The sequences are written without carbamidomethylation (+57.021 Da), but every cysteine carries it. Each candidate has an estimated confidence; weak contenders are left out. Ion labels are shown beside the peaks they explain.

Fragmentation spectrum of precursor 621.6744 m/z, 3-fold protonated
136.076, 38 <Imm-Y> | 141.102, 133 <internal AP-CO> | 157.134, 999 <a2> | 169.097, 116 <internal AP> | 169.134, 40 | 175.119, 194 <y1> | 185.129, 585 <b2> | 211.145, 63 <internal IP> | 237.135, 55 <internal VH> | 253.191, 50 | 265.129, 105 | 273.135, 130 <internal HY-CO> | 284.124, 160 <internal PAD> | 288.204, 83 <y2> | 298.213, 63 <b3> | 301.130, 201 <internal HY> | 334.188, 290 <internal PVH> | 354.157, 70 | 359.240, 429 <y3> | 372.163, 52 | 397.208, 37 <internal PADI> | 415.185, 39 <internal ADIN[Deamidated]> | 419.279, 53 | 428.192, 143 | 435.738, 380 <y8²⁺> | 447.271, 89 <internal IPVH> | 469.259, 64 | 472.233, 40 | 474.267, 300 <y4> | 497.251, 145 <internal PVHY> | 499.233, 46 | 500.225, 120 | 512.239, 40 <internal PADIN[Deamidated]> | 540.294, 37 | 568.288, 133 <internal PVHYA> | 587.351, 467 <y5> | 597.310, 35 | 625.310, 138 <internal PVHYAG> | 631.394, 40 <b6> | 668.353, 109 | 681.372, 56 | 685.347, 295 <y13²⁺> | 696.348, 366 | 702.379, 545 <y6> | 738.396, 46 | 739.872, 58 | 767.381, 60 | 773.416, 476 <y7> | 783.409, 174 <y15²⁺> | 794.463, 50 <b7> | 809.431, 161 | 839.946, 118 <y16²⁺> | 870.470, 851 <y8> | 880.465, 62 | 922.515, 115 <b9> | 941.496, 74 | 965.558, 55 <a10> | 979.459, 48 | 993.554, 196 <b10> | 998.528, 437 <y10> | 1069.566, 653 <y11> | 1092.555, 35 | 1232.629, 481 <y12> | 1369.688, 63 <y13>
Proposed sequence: AIIPVHYAGAPADIN[Deamidated]AIR
P(correct): 99%
Modified residues: deamidation on N15
Intensity explained: 84%

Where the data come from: The enzyme used for digestion was trypsin. Spectra were recorded on Q Exactive using HCD fragmentation.